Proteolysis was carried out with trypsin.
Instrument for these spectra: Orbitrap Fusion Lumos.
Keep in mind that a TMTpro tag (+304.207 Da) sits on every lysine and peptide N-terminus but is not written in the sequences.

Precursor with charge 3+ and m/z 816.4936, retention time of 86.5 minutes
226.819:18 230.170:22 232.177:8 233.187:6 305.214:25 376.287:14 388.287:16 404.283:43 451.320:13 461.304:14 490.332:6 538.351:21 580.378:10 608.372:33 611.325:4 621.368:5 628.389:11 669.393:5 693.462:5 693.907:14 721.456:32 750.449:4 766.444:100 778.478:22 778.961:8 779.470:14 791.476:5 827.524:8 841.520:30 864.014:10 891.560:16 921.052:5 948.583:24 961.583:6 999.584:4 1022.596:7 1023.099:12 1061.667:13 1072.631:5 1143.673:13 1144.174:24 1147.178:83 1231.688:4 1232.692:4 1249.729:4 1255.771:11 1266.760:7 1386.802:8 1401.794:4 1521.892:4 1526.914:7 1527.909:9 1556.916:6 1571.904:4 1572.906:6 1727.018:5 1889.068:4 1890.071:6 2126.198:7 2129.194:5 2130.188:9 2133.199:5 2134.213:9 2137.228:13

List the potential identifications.
VGFIGLGIMGKPMSK
Assignment confidence: high

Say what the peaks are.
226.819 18 none
230.170 22 none
232.177 8 none
233.187 6 none
305.214 25 whole tag
376.287 14 a1
388.287 16 none
404.283 43 b1
451.320 13 y1
461.304 14 b2
490.332 6 internal-GK
538.351 21 y2
580.378 10 a3
608.372 33 b3
611.325 4 none
621.368 5 internal-MGK
628.389 11 y6++
669.393 5 y3
693.462 5 a4
693.907 14 y7++
721.456 32 b4
750.449 4 y8++
766.444 100 y4
778.478 22 b5
778.961 8 y9++
779.470 14 none
791.476 5 none
827.524 8 none
841.520 30 b11++
864.014 10 y11++
891.560 16 b6
921.052 5 none
948.583 24 b7
961.583 6 none
999.584 4 none
1022.596 7 y14++
1023.099 12 y14++ M+1
1061.667 13 b8
1072.631 5 none
1143.673 13 none
1144.174 24 none
1147.178 83 none
1231.688 4 none
1232.692 4 none
1249.729 4 b10
1255.771 11 y6
1266.760 7 none
1386.802 8 y7
1401.794 4 none
1521.892 4 none
1526.914 7 none
1527.909 9 none
1556.916 6 y9
1571.904 4 none
1572.906 6 none
1727.018 5 y11
1889.068 4 none
1890.071 6 none
2126.198 7 none
2129.194 5 none
2130.188 9 none
2133.199 5 none
2134.213 9 none
2137.228 13 none